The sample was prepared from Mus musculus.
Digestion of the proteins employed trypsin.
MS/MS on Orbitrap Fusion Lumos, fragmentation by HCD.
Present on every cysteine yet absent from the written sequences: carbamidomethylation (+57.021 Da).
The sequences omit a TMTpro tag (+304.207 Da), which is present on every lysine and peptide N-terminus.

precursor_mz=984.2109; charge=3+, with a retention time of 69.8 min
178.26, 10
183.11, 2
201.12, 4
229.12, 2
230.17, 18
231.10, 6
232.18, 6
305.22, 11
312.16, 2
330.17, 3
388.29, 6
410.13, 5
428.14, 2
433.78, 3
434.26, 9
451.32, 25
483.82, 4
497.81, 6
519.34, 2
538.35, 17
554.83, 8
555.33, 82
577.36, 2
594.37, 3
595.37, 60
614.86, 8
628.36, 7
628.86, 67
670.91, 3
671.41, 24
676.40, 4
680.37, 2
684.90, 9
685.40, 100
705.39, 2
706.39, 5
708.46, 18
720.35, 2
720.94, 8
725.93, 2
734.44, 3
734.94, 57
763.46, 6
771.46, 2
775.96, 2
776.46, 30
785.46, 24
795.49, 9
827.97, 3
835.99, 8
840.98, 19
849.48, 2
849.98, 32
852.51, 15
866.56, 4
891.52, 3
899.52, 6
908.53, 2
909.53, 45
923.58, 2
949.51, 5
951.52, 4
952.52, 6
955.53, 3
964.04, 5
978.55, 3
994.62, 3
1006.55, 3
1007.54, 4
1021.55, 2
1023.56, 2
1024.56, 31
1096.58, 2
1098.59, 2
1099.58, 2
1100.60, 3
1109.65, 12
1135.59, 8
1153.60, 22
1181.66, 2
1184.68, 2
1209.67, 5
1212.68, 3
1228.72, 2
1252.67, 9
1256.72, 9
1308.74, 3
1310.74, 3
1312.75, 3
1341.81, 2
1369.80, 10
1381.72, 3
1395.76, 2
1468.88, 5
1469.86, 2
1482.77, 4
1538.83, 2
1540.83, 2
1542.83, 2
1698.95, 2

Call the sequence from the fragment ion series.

Taking the precursor at m/z 984.2109 with its charge of 3+, we get a neutral mass of 2949.611 Da.

Here is the y series, read from the C-terminus and starting from water plus a proton (19.018):
y1 451.32: +432.30 = K(+304.21)
y2 538.35: +87.03 = S
y3 595.37: +57.02 = G
y4 708.46: +113.09 = L/I
y5 795.49: +87.03 = S
y6 852.51: +57.02 = G
y7 909.53: +57.02 = G
y8 1024.56: +115.03 = perhaps D
y9 1153.60: +129.04 = E
y10 1252.67: +99.07 = V
y11 1381.72: +129.05 = E
y12 1482.77: +101.05 = T
Taking the last y ion from MH+ leaves 1467.85 = an unresolved gap

b ions, from the N-terminus, starting at a proton (1.007):
b1 434.26: +433.25 = E with the terminal +304.21
b2 866.56: +432.30 = K(+304.21)
b3 923.58: +57.02 = G
b4 994.62: +71.04 = A
b5 1109.65: +115.03 = D
b6 1256.72: +147.07 = F
b7 1369.80: +113.08 = L/I
b8 1468.88: +99.08 = V
b10 1698.95: +230.07 = perhaps D + D

These steps get as far as EKGADFLVTEVE<gap 115.03>GGSLGSK, leaving the gaps open. Read L as L or I.

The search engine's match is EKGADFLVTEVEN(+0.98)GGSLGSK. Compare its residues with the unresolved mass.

N(+0.98) weighs 115.027, for the gap of 115.03.
Its calculated mass is 2949.612 Da, and the precursor gives 2949.611.

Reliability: 99%
Peak annotations:
685.40 → b7²⁺
555.33 → b5²⁺
628.86 → b6²⁺
595.37 → y3
734.94 → b8²⁺
909.53 → y7
849.98 → b10²⁺
1024.56 → y8
776.46 → b9-H2O²⁺
451.32 → y1
785.46 → b9²⁺
1153.60 → y9
840.98 → b10-H2O²⁺
708.46 → y4
538.35 → y2
852.51 → y6
1109.65 → b5
305.22 → cleaved tag
1369.80 → b7
434.26 → b1
795.49 → y5
1252.67 → y10
1256.72 → b6
1135.59 → y9-H2O
899.52 → b11²⁺
231.10 → int(TE)
497.81 → b4²⁺
1468.88 → b8
964.04 → b12²⁺
866.56 → b2
1482.77 → y12
201.12 → int(VT)
676.40 → b7-H2O²⁺
1007.54 → y8-NH3
330.17 → int(VTE)
1006.55 → y8-H2O
891.52 → y7-H2O
994.62 → b4
1381.72 → y11
955.53 → b12-NH3²⁺
433.78 → b2²⁺
1341.81 → a7
577.36 → y3-H2O
1021.55 → b13²⁺
725.93 → b8-H2O²⁺
183.11 → int(VT-H2O)
229.12 → int(EV)
312.16 → int(VTE-H2O)
1228.72 → a6
1698.95 → b10
923.58 → b3